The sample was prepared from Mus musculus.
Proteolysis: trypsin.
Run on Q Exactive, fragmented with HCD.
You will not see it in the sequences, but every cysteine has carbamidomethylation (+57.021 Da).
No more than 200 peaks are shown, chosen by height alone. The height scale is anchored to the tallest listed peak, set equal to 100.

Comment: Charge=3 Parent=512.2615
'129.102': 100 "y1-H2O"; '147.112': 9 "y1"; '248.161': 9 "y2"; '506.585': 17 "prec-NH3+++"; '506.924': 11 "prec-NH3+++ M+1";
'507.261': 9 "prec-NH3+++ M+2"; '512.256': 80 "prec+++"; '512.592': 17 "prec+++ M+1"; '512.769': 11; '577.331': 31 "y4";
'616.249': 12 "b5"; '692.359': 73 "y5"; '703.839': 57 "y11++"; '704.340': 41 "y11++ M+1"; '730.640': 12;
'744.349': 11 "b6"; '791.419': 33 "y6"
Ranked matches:
1. KDENEKVDSK[+114.0429]TK | 0.99
Elemental formula: C62H107N19O26
Theoretical neutral mass: 1533.7635 Da
Mass error: -0.5 ppm
Cleavages seen: 7 of 11
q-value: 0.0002
Protein: Motile sperm domain-containing protein 2 (Mospd2, Q9CWP6)
Position in protein: 303-314